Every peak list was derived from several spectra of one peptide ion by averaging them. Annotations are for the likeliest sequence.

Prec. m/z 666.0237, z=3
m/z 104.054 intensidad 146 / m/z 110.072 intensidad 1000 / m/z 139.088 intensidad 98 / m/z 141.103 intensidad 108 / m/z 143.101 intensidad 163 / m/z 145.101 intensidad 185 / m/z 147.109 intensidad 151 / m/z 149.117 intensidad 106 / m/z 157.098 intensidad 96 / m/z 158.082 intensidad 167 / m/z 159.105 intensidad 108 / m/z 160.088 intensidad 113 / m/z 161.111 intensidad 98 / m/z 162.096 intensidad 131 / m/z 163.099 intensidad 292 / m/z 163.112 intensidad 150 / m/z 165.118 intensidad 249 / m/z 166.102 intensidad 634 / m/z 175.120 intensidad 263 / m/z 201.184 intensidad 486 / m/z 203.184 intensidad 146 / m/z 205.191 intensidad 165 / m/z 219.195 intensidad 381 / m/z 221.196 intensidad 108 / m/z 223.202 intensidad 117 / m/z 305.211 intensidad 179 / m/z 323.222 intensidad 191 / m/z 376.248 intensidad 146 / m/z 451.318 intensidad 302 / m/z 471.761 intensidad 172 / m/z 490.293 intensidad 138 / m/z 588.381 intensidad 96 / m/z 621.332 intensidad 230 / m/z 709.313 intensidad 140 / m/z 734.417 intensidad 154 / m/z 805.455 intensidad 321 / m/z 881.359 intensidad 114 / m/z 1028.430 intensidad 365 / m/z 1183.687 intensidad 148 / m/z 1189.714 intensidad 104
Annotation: M immonium = 104.054; H immonium = 110.072; intact tag = 305.211; b1 = 376.248; y1 = 451.318; b6(2+) = 471.761; b2 = 490.293; b3 = 621.332; b4 = 734.417; b5 = 805.455
Proposed peptide: (+304.21)-ANMLAHMETQNK(+304.21)
Estimated probability: 99%
Not ruled out: none found
Molecular formula: C70[13C]14H142N24[15N]2O25S2; Calculated mass: 1995.0491 Da; Explained intensity: 33%; Source protein: Periplasmic chaperone Spy (spy, P77754); Residues: 114-125; Residues whose order the peaks leave open: M7-N11

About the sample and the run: Organism(s): Escherichia coli. Ions fragmented via HCD.